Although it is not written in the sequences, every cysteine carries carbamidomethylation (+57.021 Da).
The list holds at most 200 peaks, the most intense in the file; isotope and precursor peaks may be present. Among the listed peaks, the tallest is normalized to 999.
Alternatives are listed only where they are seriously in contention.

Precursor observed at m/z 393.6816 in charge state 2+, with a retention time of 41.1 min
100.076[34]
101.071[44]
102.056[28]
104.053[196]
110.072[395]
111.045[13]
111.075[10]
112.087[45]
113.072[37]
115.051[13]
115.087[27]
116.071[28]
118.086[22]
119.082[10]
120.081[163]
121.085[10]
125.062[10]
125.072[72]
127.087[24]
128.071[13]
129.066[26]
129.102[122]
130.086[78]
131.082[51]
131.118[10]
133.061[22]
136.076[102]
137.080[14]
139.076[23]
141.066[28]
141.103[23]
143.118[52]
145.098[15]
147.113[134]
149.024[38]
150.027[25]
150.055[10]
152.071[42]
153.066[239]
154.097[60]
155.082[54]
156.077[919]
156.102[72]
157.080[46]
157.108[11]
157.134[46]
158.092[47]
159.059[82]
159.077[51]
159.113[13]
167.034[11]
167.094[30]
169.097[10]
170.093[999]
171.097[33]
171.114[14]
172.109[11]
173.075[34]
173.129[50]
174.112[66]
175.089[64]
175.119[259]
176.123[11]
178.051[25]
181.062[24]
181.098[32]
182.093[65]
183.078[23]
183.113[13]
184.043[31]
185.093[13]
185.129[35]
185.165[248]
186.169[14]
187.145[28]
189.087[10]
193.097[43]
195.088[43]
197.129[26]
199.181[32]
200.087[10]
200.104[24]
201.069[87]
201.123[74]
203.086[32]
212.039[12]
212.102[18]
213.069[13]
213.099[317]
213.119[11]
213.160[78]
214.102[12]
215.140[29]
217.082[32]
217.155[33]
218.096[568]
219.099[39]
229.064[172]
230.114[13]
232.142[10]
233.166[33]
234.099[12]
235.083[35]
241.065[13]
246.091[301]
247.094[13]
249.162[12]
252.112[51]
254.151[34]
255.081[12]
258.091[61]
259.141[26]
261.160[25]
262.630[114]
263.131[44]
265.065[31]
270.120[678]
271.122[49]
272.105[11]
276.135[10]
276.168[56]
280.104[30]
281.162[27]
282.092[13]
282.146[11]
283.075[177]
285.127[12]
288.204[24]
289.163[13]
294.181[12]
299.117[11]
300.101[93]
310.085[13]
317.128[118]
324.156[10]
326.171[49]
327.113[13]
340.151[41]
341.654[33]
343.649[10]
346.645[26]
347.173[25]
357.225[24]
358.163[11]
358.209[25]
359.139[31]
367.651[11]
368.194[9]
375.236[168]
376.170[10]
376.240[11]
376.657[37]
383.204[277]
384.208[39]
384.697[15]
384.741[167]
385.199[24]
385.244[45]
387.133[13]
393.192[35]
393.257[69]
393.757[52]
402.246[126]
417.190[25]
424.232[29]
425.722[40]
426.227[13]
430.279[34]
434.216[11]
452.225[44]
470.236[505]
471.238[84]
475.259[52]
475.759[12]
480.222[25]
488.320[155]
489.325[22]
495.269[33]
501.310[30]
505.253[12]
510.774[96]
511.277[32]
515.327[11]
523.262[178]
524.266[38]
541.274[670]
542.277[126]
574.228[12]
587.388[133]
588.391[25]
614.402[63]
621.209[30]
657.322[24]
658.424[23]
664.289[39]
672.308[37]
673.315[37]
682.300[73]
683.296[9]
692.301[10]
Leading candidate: NMASLGGH
Confidence: 0.99
Molecular formula: C31H51N11O11S
Precursor error: -0.5 ppm
Share of listed intensity explained: 47%
From protein: Aldehyde oxidase (AOX1, Q06278)
Organism: Homo sapiens
Neutral mass: 785.349 Da
Stretches of unproven order: none
Interpreted peaks:
imm M: 104.053
imm H: 110.072
imm H isotope: 111.075
internal GG: 115.051
internal AS-CO: 131.082
internal AS-H2O: 141.066
internal LG-CO: 143.118
y1+: 156.077
y1+ isotope: 157.080
internal AS: 159.077
internal LG: 171.114
internal SL-CO: 173.129
internal MA-CO: 175.089
internal SL-H2O: 183.113
y2-H2O+: 195.088
internal SL: 201.123
internal MA: 203.086
y2+: 213.099
y2+ isotope: 214.102
a2+: 218.096
a2+ isotope: 219.099
b2-NH3+: 229.064
b2+: 246.091
b2+ isotope: 247.094
y3-H2O+: 252.112
y3+: 270.120
y3+ isotope: 271.122
b3-H2O+: 299.117
b3-NH3+: 300.101
b3+: 317.128
y4+: 383.204
y4+ isotope: 384.208
b4-NH3+: 387.133
y5-H2O+: 452.225
y5+: 470.236
y5+ isotope: 471.238
y6-H2O+: 523.262
y6-H2O+ isotope: 524.266
y6+: 541.274
y6+ isotope: 542.277
y7+: 672.308

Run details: The biological source of the sample is Homo sapiens. Sample details: method: Q Exactive, LC-MS/MS. Precursor fragmentation: HCD.